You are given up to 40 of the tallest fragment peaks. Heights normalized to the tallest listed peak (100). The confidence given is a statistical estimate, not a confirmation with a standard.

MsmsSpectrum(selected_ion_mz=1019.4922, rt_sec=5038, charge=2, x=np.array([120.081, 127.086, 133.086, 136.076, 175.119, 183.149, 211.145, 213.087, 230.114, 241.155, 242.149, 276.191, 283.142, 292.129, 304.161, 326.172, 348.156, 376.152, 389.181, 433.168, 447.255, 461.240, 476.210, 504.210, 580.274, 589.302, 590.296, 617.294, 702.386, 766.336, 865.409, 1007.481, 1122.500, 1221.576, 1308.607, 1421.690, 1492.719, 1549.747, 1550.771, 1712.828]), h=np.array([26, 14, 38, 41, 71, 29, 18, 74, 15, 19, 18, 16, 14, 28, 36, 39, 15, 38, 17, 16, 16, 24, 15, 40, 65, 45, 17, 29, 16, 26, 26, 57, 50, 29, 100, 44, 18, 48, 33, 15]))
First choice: LPDYGALSVDAAVADFEER (confidence 0.99)
Modifications: none
Calculated monoisotopic mass: 2036.9691 Da
Mass error: +0.4 ppm
Bond coverage: 14 of 18
From protein: Fructose-2,6-bisphosphatase (PTSG_12869, F2UMA7)
Protein positions: 166-184
Organism: Salpingoeca rosetta
Residues the ladder does not order: L1-P2, A14-D15, F16-E17
Assigned peaks: y1 at 175.119; y2 at 304.161; y4 at 580.274; y6 at 766.336; y7 at 865.409; y9 at 1007.481; y10 at 1122.500; y11 at 1221.576; y12 at 1308.607; y13 at 1421.690; y14 at 1492.719; y15 at 1549.747; y16 at 1712.828; b2 at 211.145; b3 at 326.172; b6 at 617.294; a2 at 183.149; a6 at 589.302; internal-PD at 213.087; internal-GAL at 242.149; internal-YGA at 292.129; internal-PDY at 376.152; internal-PDYGA at 504.210; Imm-F at 120.081; Imm-Y at 136.076

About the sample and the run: The digestion used trypsin.